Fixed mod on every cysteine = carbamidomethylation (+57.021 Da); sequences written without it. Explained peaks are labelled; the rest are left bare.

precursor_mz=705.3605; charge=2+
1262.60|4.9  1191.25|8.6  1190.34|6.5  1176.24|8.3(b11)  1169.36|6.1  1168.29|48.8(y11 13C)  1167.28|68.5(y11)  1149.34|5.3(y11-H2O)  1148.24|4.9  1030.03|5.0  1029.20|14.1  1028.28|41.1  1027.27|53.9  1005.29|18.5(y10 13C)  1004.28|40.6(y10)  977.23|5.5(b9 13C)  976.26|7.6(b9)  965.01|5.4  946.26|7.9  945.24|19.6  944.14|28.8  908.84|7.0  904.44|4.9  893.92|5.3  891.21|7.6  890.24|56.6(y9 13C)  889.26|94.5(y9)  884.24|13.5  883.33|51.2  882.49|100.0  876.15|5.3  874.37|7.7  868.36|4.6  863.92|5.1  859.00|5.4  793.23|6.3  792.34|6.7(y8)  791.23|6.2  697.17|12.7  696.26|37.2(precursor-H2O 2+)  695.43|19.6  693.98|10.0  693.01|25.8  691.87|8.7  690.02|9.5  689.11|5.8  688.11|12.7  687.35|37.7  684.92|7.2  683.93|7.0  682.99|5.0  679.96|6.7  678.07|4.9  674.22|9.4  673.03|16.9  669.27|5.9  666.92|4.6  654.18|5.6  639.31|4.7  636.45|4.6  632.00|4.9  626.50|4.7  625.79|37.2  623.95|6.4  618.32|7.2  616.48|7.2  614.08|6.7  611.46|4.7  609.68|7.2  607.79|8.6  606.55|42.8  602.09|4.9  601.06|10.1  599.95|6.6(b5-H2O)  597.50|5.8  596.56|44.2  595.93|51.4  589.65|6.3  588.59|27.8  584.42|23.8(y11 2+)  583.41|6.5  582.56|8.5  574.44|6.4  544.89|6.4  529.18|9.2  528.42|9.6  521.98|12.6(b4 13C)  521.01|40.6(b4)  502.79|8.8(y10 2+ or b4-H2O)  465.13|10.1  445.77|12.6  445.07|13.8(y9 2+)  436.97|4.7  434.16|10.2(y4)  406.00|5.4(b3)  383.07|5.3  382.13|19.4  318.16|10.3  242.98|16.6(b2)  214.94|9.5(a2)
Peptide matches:
#1 LEYDPSGTITVSK (almost certain)
Elemental formula: C62H100N14O23; Calculated monoisotopic mass: 1408.7086 Da; Mass error: -1.5 ppm; Matched intensity: 34%; Species: Ceratopteris richardii; Order not fixed by the main ion series: L1-E2, S6-I9, T10-V11, S12-K13

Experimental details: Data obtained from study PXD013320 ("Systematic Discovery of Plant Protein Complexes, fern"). Species sampled: Ceratopteris richardii. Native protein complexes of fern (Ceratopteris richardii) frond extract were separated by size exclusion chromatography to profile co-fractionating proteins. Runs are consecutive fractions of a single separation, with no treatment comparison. Experimental condition: run type: fraction series; material: frond extract; extract: native extract, size exclusion chromatography. Peptides were generated by digestion with trypsin. For these measurements the instrument was Orbitrap Fusion. Fragment m/z values are accurate only to about 0.5.